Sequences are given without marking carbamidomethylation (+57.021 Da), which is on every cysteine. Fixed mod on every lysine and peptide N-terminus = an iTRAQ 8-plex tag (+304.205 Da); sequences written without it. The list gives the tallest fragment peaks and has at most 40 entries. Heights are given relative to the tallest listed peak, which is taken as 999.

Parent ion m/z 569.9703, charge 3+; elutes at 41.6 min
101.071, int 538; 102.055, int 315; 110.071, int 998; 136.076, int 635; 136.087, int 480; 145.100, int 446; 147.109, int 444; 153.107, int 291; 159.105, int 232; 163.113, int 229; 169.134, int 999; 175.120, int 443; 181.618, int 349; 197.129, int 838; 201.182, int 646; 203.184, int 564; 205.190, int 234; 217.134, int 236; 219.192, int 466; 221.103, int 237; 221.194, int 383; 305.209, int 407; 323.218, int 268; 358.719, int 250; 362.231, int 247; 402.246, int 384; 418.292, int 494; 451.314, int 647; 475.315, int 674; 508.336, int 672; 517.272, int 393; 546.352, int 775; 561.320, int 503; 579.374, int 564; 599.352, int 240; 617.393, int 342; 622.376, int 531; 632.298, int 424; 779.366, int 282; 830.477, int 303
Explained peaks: y1 +R (175.120), b1 +G (362.231), b2 +I (475.315), Imm-Q (101.071), Imm-E (102.055)
Best hit: GITAEQLDALGCR [0.55]; or LGAAQSPFNDLNR picked at isotope +1 [0.15]
Another sequence also explains some of the peaks.
Neutral mass: 1706.889 Da

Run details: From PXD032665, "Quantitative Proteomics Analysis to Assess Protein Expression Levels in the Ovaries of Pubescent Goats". Material from Capra hircus was analysed. The sample: strain: Anhui white goat; material: ovary; itraq mix: prepubertal and pubertal ovaries. Protease used: trypsin. MS used: Q Exactive HF.